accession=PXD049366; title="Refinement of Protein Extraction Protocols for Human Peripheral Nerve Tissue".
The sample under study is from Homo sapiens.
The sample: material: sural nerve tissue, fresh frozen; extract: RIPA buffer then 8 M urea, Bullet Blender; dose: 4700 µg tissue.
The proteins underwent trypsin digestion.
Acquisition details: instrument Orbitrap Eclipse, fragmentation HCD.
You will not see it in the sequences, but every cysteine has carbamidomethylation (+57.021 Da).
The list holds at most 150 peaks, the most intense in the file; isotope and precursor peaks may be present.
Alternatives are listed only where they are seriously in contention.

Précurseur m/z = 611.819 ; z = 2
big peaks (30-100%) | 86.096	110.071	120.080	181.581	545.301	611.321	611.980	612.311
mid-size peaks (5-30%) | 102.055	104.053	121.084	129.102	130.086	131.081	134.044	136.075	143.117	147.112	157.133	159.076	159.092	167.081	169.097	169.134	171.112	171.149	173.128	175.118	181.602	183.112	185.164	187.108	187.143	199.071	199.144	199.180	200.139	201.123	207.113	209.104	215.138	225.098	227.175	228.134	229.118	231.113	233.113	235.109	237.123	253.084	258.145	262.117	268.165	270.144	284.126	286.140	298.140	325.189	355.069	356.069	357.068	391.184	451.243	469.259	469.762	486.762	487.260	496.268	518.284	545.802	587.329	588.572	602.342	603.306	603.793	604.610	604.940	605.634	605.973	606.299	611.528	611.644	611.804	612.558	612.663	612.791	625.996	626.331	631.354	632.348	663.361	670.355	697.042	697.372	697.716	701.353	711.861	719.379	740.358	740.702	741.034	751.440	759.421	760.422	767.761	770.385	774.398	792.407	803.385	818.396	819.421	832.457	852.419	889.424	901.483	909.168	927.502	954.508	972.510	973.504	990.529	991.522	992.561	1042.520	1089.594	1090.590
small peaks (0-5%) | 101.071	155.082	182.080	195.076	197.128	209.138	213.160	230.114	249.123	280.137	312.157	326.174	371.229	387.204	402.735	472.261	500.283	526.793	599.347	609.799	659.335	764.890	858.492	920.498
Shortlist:
- LGLSFNSISAVD, probability 0.99
PTMs: none
Taxon: Homo sapiens
Order not fixed by the main ion series: L1-G2, L3-S4, F5-N6, S9-A10
Annotation: 134.04 = y1 +D, 233.11 = y2 +V, 391.18 = y4 +SA, 852.42 = y8, 171.11 = b2 +LG, 371.23 = b4 +LS, 632.35 = b6 +FN, 719.38 = b7 +S, 832.46 = b8 +I, 990.53 = b10 +SA, 1089.59 = b11 +V, 286.14 = y3-H2O, 500.28 = b5-H2O, 701.35 = b7-H2O, 901.48 = b9-H2O, 972.51 = b10-H2O, 973.50 = b10-NH3, 143.12 = a2, 603.31 = parent-NH3 2+, 258.15 = internal GLS, 86.10 = Imm-L/I, 120.08 = Imm-F, 121.08 = Imm-F 13C, 1090.59 = b11 13C